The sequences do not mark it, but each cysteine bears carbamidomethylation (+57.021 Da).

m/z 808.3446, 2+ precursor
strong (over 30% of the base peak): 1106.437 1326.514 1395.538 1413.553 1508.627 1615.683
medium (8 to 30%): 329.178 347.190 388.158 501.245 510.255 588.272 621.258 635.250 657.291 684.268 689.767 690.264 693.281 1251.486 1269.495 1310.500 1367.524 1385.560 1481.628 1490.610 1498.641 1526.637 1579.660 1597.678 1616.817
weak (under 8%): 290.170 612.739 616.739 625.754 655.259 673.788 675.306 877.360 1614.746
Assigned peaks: y3 at 290.17; y4 at 347.19; y5 at 510.26; b3 at 388.16; b4 at 501.25; b5 at 588.27; b6 at 675.31; b8 at 877.36; b10 at 1106.44; b11 at 1269.50; b11(2+) at 635.25; b12 at 1326.51; b13 at 1413.55; b14 at 1526.64; y4-H2O at 329.18; b6-H2O at 657.29; b11-H2O at 1251.49; b12-NH3(2+) at 655.26; b13-H2O at 1395.54; b14-H2O at 1508.63; a13 at 1385.56; a14 at 1498.64; prec at 1615.68
Suggested sequence: YSHLSSSDDNYGSLA, 99%
Modified residues: none
Molecular formula: C68H98N18O28
Calculated monoisotopic mass: 1614.6798 Da
Mass error: -3.2 ppm
Share of listed intensity explained: 72%
Bonds covered: 10 of 14
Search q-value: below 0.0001
Protein: Protein SNA2 (SNA2, P56508)

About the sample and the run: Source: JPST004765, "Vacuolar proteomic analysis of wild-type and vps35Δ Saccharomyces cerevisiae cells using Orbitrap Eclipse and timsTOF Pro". This sample is of Saccharomyces cerevisiae origin. Protein digestion was performed with trypsin.